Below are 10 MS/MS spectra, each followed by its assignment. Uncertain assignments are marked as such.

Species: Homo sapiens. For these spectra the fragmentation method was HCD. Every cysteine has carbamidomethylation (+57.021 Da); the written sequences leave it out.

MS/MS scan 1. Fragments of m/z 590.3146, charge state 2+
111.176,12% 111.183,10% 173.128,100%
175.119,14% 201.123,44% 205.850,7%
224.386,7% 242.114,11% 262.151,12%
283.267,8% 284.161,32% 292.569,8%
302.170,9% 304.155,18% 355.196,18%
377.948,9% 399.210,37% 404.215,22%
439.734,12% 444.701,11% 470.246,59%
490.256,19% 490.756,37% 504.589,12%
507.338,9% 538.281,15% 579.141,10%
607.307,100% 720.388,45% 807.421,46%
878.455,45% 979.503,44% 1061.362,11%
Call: SLTASLHAHSR
Conf.: 99%
Calculated mass: 1178.6156 Da
Bond coverage: 9 of 10
Ions assigned: 175.119 [y1] | 262.151 [y2] | 399.210 [y3] | 470.246 [y4] | 607.307 [y5] | 304.155 [y5++] | 720.388 [y6] | 807.421 [y7] | 404.215 [y7++] | 878.455 [y8] | 439.734 [y8++] | 979.503 [y9] | 490.256 [y9++] | 201.123 [b2] | 302.170 [b3] | 538.281 [y10-NH3++] | 284.161 [b3-H2O] | 355.196 [b4-H2O] | 173.128 [a2]

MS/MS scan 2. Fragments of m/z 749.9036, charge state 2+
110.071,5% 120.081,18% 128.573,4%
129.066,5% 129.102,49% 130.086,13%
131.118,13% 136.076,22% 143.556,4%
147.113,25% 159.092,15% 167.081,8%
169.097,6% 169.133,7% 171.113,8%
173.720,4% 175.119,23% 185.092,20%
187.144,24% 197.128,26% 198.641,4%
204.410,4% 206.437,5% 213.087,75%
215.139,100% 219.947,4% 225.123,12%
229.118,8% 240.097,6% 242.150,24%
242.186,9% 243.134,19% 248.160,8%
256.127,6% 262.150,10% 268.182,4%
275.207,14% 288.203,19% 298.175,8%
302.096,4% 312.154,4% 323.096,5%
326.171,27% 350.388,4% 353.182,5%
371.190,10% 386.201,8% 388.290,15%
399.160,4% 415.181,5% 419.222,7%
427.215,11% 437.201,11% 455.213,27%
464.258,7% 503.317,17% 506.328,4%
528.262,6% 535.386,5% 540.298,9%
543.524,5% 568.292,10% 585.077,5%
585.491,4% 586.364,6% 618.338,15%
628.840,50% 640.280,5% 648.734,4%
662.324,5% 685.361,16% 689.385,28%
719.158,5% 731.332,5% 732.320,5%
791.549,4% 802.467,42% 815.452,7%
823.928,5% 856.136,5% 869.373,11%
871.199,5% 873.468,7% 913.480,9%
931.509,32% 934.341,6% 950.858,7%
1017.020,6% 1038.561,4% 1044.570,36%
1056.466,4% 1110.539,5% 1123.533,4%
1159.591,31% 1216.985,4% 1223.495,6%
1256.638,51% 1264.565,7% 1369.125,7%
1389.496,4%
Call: EIPDLELADDLKK
Conf.: 99%
Calculated mass: 1497.7926 Da
Bond coverage: 10 of 12
Ions assigned: 147.113 [y1] | 275.207 [y2] | 388.290 [y3] | 503.317 [y4] | 618.338 [y5] | 689.385 [y6] | 802.467 [y7] | 931.509 [y8] | 628.840 [y11++] | 243.134 [b2] | 455.213 [b4] | 568.292 [b5] | 129.102 [y1-H2O] | 130.086 [y1-NH3] | 225.123 [b2-H2O] | 437.201 [b4-H2O] | 215.139 [a2] | 427.215 [a4] | 302.096 [int. ADD] | 326.171 [int. IPD] | 415.181 [int. LADD]

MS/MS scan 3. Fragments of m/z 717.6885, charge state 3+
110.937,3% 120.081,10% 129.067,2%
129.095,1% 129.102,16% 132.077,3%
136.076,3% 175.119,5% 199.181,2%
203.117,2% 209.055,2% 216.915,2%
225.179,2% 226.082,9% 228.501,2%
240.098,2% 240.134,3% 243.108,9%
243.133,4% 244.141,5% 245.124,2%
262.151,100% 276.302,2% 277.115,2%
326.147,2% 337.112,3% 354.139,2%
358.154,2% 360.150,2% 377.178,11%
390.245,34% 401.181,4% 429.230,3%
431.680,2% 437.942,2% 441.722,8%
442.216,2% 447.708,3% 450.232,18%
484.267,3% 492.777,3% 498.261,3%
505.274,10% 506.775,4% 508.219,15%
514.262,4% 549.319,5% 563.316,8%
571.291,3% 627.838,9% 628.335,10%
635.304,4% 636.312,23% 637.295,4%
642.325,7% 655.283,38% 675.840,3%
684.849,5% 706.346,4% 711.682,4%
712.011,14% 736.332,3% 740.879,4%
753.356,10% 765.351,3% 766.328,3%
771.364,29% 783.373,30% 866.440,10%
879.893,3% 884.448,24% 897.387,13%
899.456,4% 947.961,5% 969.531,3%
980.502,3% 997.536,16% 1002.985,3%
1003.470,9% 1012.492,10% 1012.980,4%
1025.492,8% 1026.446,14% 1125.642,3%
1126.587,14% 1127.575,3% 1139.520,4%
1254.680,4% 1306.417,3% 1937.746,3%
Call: KEQIREDILENQFMDSR
Conf.: 99%
Calculated mass: 2150.0426 Da
Bond coverage: 9 of 16
Ions assigned: 175.119 [y1] | 262.151 [y2] | 377.178 [y3] | 508.219 [y4] | 655.283 [y5] | 897.387 [y7] | 1139.520 [y9] | 899.456 [b7] | 450.232 [b7++] | 506.775 [b8++] | 563.316 [b9++] | 1254.680 [b10] | 627.838 [b10++] | 244.141 [y2-H2O] | 245.124 [y2-NH3] | 360.150 [y3-NH3] | 766.328 [y6-NH3] | 1002.985 [y16-H2O++] | 1003.470 [y16-NH3++] | 240.134 [b2-H2O] | 441.722 [b7-NH3++] | 498.261 [b8-NH3++] | 711.682 [prec-H2O+++] | 712.011 [prec-NH3+++] | 243.108 [int. NQ] | 243.133 [int. LE] | 401.181 [int. RED] | 514.262 [int. IRED] | 120.081 [immonium F] | 628.335 [b10++ iso1]

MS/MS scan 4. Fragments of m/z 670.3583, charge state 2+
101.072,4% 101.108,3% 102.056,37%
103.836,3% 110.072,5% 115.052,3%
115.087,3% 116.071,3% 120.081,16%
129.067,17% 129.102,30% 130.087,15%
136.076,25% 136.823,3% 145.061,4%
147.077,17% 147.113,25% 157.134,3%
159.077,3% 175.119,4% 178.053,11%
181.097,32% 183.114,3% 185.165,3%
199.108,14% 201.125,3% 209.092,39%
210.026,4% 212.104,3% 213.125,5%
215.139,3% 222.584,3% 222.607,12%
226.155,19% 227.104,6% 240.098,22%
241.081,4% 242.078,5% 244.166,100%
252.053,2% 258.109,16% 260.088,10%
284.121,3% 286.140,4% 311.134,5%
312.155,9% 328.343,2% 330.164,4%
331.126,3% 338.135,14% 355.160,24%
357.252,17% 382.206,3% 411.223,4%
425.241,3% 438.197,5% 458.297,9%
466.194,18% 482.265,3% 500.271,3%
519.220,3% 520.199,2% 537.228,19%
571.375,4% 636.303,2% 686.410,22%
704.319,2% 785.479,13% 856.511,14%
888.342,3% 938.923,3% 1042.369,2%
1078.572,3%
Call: EPEQAVDLTLPK
Conf.: 99%
Calculated mass: 1338.7031 Da
Bond coverage: 9 of 11
Ions assigned: 147.113 [y1] | 244.166 [y2] | 357.252 [y3] | 458.297 [y4] | 571.375 [y5] | 686.410 [y6] | 785.479 [y7] | 856.511 [y8] | 227.104 [b2] | 129.102 [y1-H2O] | 130.087 [y1-NH3] | 226.155 [y2-H2O] | 209.092 [b2-H2O] | 338.135 [b3-H2O] | 466.194 [b4-H2O] | 537.228 [b5-H2O] | 636.303 [b6-H2O] | 102.056 [a1] | 199.108 [a2] | 215.139 [int. LT] | 240.098 [int. EQ-H2O] | 258.109 [int. EQ] | 286.140 [int. AVD] | 312.155 [int. DLT-H2O] | 330.164 [int. DLT] | 355.160 [int. PEQ] | 101.072 [immonium Q] | 101.108 [immonium K]

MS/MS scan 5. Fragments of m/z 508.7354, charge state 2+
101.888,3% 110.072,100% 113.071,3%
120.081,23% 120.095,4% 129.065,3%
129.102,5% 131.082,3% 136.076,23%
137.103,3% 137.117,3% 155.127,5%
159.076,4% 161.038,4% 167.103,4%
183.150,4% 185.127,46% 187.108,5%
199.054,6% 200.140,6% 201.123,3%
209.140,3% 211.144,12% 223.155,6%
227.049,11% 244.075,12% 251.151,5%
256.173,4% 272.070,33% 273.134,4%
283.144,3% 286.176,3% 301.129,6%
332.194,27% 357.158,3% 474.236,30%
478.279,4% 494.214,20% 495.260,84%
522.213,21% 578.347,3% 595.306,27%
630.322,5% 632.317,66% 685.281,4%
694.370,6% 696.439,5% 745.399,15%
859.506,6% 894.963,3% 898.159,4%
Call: [Carbamyl]-DIIHYDPT
Conf.: 60%
Ions assigned: 110.072 [immonium H] | 136.076 [immonium Y]

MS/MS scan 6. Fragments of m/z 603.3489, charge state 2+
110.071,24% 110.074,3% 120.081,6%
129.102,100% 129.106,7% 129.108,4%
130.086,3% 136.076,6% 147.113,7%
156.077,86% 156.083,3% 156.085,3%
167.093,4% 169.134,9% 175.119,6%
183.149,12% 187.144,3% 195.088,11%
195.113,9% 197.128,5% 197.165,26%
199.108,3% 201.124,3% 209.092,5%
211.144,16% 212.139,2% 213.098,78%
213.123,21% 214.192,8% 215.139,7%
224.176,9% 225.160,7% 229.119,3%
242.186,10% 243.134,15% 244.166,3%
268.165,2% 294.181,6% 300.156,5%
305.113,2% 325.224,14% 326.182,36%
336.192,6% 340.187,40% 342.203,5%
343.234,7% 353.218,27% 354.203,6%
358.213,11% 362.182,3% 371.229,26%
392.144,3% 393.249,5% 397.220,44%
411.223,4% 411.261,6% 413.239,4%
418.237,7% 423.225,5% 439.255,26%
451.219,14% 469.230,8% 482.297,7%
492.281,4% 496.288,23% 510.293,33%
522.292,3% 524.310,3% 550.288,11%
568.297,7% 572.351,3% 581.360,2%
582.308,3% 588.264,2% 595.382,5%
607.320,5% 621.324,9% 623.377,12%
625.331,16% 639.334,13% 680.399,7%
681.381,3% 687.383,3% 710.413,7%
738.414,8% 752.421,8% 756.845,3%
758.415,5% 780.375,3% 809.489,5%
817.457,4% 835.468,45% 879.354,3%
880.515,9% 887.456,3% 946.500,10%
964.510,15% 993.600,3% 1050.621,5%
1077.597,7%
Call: KIEPLEVALGH
Conf.: 99%
Calculated mass: 1204.6816 Da
Bond coverage: 10 of 10
Ions assigned: 156.077 [y1] | 213.098 [y2] | 326.182 [y3] | 397.220 [y4] | 496.288 [y5] | 625.331 [y6] | 738.414 [y7] | 835.468 [y8] | 418.237 [y8++] | 964.510 [y9] | 1077.597 [y10] | 242.186 [b2] | 371.229 [b3] | 710.413 [b6] | 880.515 [b8] | 993.600 [b9] | 1050.621 [b10] | 195.088 [y2-H2O] | 607.320 [y6-H2O] | 817.457 [y8-H2O] | 946.500 [y9-H2O] | 224.176 [b2-H2O] | 225.160 [b2-NH3] | 353.218 [b3-H2O] | 354.203 [b3-NH3] | 214.192 [a2] | 343.234 [a3] | 183.149 [int. PL-CO] | 201.124 [int. EV-CO] | 211.144 [int. PL] | 215.139 [int. IE-CO] | 229.119 [int. EV] | 243.134 [int. IE] | 300.156 [int. EVA] | 340.187 [int. IEP] | 342.203 [int. LEV] | 413.239 [int. LEVA] | 439.255 [int. PLEV] | 469.230 [int. EPLE] | 510.293 [int. PLEVA] | 623.377 [int. PLEVAL] | 110.071 [immonium H]

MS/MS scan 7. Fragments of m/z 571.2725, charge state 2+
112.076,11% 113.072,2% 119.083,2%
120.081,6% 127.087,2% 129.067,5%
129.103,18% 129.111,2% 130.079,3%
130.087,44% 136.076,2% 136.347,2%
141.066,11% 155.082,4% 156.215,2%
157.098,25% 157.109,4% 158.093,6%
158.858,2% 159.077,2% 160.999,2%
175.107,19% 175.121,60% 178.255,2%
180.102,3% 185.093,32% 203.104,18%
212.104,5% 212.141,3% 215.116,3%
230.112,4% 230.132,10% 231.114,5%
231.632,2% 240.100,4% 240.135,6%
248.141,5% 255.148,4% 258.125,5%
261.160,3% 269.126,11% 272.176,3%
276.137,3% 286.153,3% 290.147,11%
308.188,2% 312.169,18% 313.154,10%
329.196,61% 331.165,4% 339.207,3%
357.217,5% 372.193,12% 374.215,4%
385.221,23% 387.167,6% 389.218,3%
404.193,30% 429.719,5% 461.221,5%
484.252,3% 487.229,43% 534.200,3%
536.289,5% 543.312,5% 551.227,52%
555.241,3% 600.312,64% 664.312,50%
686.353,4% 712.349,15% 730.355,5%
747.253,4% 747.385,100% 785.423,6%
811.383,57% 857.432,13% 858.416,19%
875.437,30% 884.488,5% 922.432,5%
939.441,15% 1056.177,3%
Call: TTQFLM[Oxidation]NDR
Conf.: 99%
Calculated mass: 1140.5234 Da
Bond coverage: 7 of 8
Ions assigned: 175.121 [y1] | 290.147 [y2] | 404.193 [y3] | 551.227 [y4] | 664.312 [y5] | 811.383 [y6] | 939.441 [y7] | 203.104 [b2] | 331.165 [b3] | 157.109 [y1-H2O] | 158.093 [y1-NH3] | 387.167 [y3-NH3] | 487.229 [y4-CH4SO] | 534.200 [y4-NH3] | 600.312 [y5-CH4SO] | 747.385 [y6-CH4SO] | 875.437 [y7-CH4SO] | 461.221 [y7-H2O++] | 185.093 [b2-H2O] | 313.154 [b3-H2O] | 175.107 [a2] | 389.218 [int. QFL] | 120.081 [immonium F]

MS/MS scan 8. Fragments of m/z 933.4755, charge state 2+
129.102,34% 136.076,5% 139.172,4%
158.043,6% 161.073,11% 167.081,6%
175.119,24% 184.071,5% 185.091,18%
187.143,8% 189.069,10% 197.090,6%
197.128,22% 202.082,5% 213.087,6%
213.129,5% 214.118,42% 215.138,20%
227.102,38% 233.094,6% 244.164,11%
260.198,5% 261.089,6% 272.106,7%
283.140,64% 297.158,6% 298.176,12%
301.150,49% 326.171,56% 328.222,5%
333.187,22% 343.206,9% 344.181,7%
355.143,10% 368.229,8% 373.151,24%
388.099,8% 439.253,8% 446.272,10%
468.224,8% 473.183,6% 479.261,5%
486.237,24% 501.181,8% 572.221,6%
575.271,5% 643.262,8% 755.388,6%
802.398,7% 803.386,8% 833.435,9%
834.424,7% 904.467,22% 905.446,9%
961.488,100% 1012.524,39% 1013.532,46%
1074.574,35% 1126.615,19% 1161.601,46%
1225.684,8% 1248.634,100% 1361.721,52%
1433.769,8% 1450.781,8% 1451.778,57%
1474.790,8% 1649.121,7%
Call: GMTTLLSSLGAQCVIASR with an M+1 precursor
Conf.: 90%
Calculated mass: 1863.9547 Da
Bond coverage: 10 of 17
Ions assigned: 175.119 [y1] | 333.187 [y3] | 446.272 [y4] | 833.435 [y7] | 1074.574 [y10] | 1161.601 [y11] | 1248.634 [y12] | 1361.721 [y13] | 1474.790 [y14] | 189.069 [b2] | 272.106 [b3-H2O] | 373.151 [b4-H2O] | 486.237 [b5-H2O] | 161.073 [a2] | 328.222 [int. TLL]

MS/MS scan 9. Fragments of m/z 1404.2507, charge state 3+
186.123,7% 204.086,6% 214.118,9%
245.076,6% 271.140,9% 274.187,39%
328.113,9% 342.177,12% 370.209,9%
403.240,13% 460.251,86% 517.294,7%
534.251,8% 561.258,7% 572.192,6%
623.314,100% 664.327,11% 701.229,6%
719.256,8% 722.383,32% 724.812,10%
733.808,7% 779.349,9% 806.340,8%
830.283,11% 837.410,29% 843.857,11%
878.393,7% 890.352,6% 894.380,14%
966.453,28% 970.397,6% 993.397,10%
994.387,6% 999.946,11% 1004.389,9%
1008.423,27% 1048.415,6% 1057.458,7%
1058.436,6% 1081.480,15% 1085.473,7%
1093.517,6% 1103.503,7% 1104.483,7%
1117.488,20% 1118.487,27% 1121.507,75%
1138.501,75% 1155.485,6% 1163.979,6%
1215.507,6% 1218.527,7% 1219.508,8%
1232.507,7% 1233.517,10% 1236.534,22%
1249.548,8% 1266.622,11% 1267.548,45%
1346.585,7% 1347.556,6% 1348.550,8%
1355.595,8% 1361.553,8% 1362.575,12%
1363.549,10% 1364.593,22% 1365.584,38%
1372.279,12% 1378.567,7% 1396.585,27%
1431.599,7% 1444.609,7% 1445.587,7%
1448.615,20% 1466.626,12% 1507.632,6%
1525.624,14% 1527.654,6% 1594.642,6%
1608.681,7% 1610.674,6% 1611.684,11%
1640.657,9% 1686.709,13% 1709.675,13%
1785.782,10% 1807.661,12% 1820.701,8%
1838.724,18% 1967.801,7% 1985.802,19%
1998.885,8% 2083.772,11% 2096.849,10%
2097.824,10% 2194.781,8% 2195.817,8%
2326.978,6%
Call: KEIQNMDDNIDETYGVN[Deamidated]VQFESDEEEGDEDVYGEVR
Conf.: 25%
Competing matches: KEIQN[Deamidated]MDDNIDETYGVNVQFESDEEEGDEDVYGEVR (confidence 20%); KEIQNMDDN[Deamidated]IDETYGVNVQFESDEEEGDEDVYGEVR (confidence 20%); KEIQ[Deamidated]NMDDNIDETYGVNVQFESDEEEGDEDVYGEVR (confidence 10%)
Ions assigned (first sequence): 274.187 [y2] | 460.251 [y4] | 623.314 [y5] | 722.383 [y6] | 837.410 [y7] | 966.453 [y8] | 1081.480 [y9] | 1138.501 [y10] | 1267.548 [y11] | 1396.585 [y12] | 1525.624 [y13] | 1640.657 [y14] | 1361.553 [y35+++] | 1104.483 [b19++] | 1378.567 [y12-H2O] | 1709.675 [y15-H2O] | 1838.724 [y16-H2O] | 1985.802 [y17-H2O] | 993.397 [y17-H2O++] | 1610.674 [y28-NH3++] | 245.076 [int. DE]

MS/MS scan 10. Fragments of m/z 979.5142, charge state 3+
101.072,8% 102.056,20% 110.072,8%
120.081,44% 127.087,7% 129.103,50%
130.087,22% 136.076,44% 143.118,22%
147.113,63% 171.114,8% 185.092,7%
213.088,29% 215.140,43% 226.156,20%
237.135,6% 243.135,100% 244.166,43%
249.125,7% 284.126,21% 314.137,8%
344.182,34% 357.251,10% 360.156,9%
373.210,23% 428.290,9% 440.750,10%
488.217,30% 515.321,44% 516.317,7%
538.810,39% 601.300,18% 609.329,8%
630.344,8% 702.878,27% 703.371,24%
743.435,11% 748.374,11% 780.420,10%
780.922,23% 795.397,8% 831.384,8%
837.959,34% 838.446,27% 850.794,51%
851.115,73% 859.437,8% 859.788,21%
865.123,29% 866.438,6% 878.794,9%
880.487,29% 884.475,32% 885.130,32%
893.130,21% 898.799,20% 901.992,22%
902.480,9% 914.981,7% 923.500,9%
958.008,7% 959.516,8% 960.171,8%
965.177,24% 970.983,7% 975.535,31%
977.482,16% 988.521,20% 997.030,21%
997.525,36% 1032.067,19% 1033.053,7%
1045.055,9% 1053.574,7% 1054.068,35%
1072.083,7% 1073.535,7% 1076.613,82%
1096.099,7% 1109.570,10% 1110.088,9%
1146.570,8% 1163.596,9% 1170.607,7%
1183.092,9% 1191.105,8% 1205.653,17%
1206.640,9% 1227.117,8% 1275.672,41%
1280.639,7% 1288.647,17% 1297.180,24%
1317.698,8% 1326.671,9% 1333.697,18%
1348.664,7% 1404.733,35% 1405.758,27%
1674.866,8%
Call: LETPDFQLFK[Carbamyl]NGVAQEPVHLDSPAIK
Conf.: 75%
Competing matches: [Carbamyl]-LETPDFQLFKNGVAQEPVHLDSPAIK (confidence 20%)
Ions assigned (first sequence): 147.113 [y1] | 428.290 [y4] | 515.321 [y5] | 630.344 [y6] | 743.435 [y7] | 880.487 [y8] | 440.750 [y8++] | 1076.613 [y10] | 538.810 [y10++] | 1205.653 [y11] | 1333.697 [y12] | 1404.733 [y13] | 702.878 [y13++] | 780.922 [y15++] | 1674.866 [y16] | 837.959 [y16++] | 923.500 [y17++] | 997.030 [y18++] | 1053.574 [y19++] | 1297.180 [y23++] | 865.123 [y23+++] | 898.799 [y24+++] | 243.135 [b2] | 344.182 [b3] | 831.384 [b7] | 866.438 [b15++] | 129.103 [y1-H2O] | 130.087 [y1-NH3] | 914.981 [y17-NH3++] | 988.521 [y18-NH3++] | 1045.055 [y19-NH3++] | 1288.647 [y23-NH3++] | 1073.535 [b9-H2O] | 970.983 [b17-NH3++] | 215.140 [a2] | 143.118 [int. VA-CO] | 171.114 [int. VA] | 185.092 [int. SP] | 213.088 [int. PD] | 237.135 [int. VH] | 314.137 [int. TPD] | 360.156 [int. PDF] | 488.217 [int. PDFQ] | 601.300 [int. PDFQL] | 101.072 [immonium Q] | 102.056 [immonium E] | 110.072 [immonium H] | 120.081 [immonium F] | 997.525 [y18++ iso1]